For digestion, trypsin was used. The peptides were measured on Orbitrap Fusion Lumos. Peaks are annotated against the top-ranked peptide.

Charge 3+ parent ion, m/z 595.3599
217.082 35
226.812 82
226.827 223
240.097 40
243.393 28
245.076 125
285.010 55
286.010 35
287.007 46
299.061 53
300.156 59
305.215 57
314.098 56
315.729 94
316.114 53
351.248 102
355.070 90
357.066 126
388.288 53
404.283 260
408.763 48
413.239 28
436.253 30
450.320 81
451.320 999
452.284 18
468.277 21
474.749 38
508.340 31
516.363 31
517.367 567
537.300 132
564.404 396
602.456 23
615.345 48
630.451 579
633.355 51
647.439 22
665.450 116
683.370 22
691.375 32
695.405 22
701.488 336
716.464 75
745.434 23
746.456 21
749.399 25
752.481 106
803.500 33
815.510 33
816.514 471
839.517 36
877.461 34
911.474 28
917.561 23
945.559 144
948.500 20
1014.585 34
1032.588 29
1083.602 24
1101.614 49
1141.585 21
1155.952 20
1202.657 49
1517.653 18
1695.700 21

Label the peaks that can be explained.
y1 +K[TMTpro] = 451.320 | y2 +I = 564.404 | y3 +T = 665.450 | y4 +S = 752.481 | y5 +S = 839.517 | b1 +[TMTpro]-V = 404.283 | b2 +L = 517.367 | b3 +L = 630.451 | b4 +A = 701.488 | b5 +D = 816.514 | b6 +E = 945.559 | b7 +S = 1032.588 | y3-18 = 647.439 | b7-18 = 1014.585 | b8-18 = 1101.614 | b9-18 = 1202.657 | a3 = 602.456 | a6 = 917.561 | int. ES = 217.082 | int. DE = 245.076 | int. LAD = 300.156 | int. ADE = 316.114 | int. LLAD = 413.239 | intact tag = 305.215

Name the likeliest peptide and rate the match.
[TMTpro]-VLLADESSTIK[TMTpro]
Confidence: 0.99